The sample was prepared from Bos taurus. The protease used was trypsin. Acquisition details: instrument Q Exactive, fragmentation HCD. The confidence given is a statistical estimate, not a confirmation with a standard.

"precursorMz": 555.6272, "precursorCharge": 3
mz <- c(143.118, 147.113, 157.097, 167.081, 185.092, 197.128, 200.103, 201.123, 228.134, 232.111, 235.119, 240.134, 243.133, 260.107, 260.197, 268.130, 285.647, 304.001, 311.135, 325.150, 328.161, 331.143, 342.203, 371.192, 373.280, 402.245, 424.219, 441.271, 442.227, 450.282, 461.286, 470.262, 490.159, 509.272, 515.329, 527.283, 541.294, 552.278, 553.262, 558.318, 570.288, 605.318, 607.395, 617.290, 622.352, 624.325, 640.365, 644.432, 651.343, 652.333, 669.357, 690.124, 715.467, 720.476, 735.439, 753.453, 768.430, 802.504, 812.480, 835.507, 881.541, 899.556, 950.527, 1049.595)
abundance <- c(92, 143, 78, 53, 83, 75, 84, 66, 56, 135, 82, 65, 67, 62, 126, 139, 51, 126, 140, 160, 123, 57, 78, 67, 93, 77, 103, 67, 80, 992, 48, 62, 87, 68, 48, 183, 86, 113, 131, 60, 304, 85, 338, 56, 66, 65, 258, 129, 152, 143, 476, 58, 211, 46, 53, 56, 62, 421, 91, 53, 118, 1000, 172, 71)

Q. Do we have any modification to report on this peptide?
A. Yes. The peptide carries the following: carbamidomethylation on C6.

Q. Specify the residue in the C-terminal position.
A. Lysine, symbol K.

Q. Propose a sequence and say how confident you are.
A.
- EGVGLC(cam)VDDIPHILK: 0.99

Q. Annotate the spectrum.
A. y1 147.113, y2 260.197, b3-H2O 268.130, b4-H2O 325.150, y3 373.280, y10^2 605.318, y5 607.395, y6 720.476, y7 835.507, y8 950.527, y9 1049.595
Another precursor seems to contribute: QAQIEVVPSASALIIK, charge 3, m/z 556.33; its peaks: b2 200.103, b3 328.161, b5 570.288, y6 644.432, b6 669.357, y7 715.467, y8 802.504, y9 899.556